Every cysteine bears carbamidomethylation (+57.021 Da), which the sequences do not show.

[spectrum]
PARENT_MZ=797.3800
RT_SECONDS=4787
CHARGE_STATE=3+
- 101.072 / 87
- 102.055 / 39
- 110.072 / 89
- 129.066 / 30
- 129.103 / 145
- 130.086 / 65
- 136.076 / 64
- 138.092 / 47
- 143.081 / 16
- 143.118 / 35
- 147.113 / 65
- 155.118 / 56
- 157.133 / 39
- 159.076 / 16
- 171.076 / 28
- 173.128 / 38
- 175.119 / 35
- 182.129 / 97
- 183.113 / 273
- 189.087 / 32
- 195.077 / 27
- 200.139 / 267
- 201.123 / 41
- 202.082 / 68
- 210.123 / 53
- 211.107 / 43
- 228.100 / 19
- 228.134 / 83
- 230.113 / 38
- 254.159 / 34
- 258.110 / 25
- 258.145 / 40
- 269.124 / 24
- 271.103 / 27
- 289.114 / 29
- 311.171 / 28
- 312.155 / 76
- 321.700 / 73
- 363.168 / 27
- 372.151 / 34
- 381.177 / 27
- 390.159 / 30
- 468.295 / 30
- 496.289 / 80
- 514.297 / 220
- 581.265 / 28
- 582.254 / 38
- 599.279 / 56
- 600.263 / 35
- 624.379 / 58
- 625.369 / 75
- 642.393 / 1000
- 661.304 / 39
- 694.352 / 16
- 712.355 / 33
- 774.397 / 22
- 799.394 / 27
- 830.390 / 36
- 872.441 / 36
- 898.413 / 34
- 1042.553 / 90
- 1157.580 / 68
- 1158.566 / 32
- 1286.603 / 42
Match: QVTSNSLSGTQEDGLDDPRLEK with an M+1 precursor
Confidence in the match: fair, 65%
Alternatives: QVTSNSLSGTQ[Deamidated]EDGLDDPRLEK, speculative, 25%
Source protein: Alpha-2-macroglobulin receptor-associated protein (LRPAP1, P30533)
Taxon: Homo sapiens
Neutral mass: 2389.118 Da (M+1 peak)
Marked peaks for the first candidate:
ion	m/z
a1	101.072
imm E	102.055
y1-H2O	129.103
y1-NH3	130.086
y1	147.113
GT internal	159.076
TS-H2O internal	171.076
VT-CO internal	173.128
VT-H2O internal	183.113
TS internal	189.087
a2	200.139
VT internal	201.123
SN internal	202.082
b2-H2O	210.123
b2-NH3	211.107
b2	228.134
TQ internal	230.113
PR internal	254.159
QE internal	258.110
y2-H2O	258.145
SNS-H2O internal	271.103
SNS internal	289.114
b3-H2O	311.171
b3-NH3	312.155
y5^2	321.700
TSNS internal	390.159
PRLE internal	496.289
b6-H2O	599.279
b6-NH3	600.263
y5-H2O	624.379
y5-NH3	625.369
y5	642.393
b7-H2O	712.355
b8-H2O	799.394
y15^2	830.390
y7	872.441
y9	1042.553
y10	1157.580

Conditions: Taxonomy: Homo sapiens. Primary human peripheral blood mononuclear cells were activated inflammatorily, and some were further treated with dexamethasone to study proteome changes caused by inflammation and counter-regulation by the drug. This dataset holds the cytoplasmic protein fractions of stimulated cells from three donors, each measured in several parts with duplicate injections. Sample conditions: material: peripheral blood mononuclear cells; treatment: inflammatory stimulation; extract: cytoplasmic protein fraction; method: Q Exactive, shotgun LC-MS/MS. The digest was prepared with trypsin. Fragmentation = HCD.